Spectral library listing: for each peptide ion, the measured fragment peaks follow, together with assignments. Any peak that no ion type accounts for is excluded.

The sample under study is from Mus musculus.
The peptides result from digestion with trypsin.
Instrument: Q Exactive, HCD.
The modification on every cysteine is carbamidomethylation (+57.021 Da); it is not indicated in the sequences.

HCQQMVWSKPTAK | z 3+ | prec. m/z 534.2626
130.086/13 y1-NH3
147.113/8 y1
159.091/61 immonium W
181.096/4 PT-H2O internal
199.108/3 PT internal
216.134/12 SK internal
218.150/10 y2
252.134/8 PTA-H2O internal
260.105/5 QM internal
270.145/6 PTA internal
277.610/7 b4++
289.095/4 CQ internal
298.096/22 b2
319.197/4 y3
398.240/18 y4-H2O
402.213/3 WSK internal
408.144/8 b3-H2O
416.249/75 y4
417.155/8 CQQ internal
426.156/11 b3
526.220/5 a4
544.346/15 y5
548.195/3 CQQM internal
554.213/100 b4
631.376/36 y6
657.263/7 a5
685.253/49 b5
756.326/5 a6
784.322/27 b6
799.445/6 y7-H2O
817.457/58 y7
916.526/14 y8
P(correct): 0.99

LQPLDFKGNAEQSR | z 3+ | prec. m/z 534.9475
158.092/2 y1-NH3
175.118/3 y1
183.149/27 PL-CO internal
211.144/10 PL internal
214.154/3 a2
225.123/18 b2-NH3
242.150/33 b2
262.151/4 y2
276.170/7 FK internal
326.171/40 PLD internal
373.184/2 y3-NH3
376.187/2 LDF internal
390.210/9 y3
391.200/1 DFK internal
436.713/1 y8-NH3++
454.565/20 y12+++
473.239/10 PLDF internal
518.762/24 y9++
567.764/5 y10-NH3++
576.276/29 y10++
590.290/10 y5
601.335/6 PLDFK internal
623.807/1 y11-H2O++
624.304/3 y11-NH3++
632.818/23 y11++
658.355/2 PLDFKG internal
672.339/7 y12-H2O++
672.834/9 y12-NH3++
681.344/100 y12++
704.331/9 y6
736.860/6 y13-NH3++
743.345/1 y7-H2O
744.329/3 y7-NH3
761.354/76 y7
872.428/2 y8-NH3
889.449/25 y8
1019.491/1 y9-NH3
1036.516/18 y9
1134.527/2 y10-NH3
1151.543/21 y10
1264.629/2 y11
1265.622/3 y11 iso1
P(correct): 0.99

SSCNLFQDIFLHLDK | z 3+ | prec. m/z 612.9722
130.087/29 y1-NH3
133.043/66 immonium C(cam)
147.076/54 a2
147.113/27 y1
157.060/19 b2-H2O
175.072/39 b2
262.140/21 y2
357.178/21 QDI internal
375.224/47 y3
388.165/34 CNL internal
391.163/24 FQD internal
398.219/33 FLH internal
512.281/79 y4
625.370/33 y5
772.441/100 y6
885.522/27 y7
1000.557/40 y8
1128.608/32 y9
1275.683/40 y10
P(correct): 0.99

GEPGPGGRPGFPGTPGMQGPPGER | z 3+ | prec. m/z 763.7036
155.082/67 PG internal
159.077/24 a2
175.120/24 y1
187.072/16 b2
256.129/9 a3
266.115/6 b3-H2O
278.149/7 y5++
286.123/8 PGM internal
309.157/5 PGPG internal
341.147/6 b4
361.185/7 y3
368.206/7 PGGR internal
414.180/18 PGMQ internal
458.236/15 y4
513.247/39 y10++
522.280/12 PGPGGR internal
555.291/41 y5
612.312/82 y6
640.810/6 y13++
701.684/6 y22+++
723.346/8 y7-NH3
740.370/46 y7
871.414/15 y8
928.434/36 y9
974.986/19 y20++
994.486/5 y21-H2O++
1003.490/21 y21++
1025.487/100 y10
1052.024/12 y22++
1052.522/21 y22++ iso1
1183.563/6 y12
1280.618/7 y13
P(correct): 0.99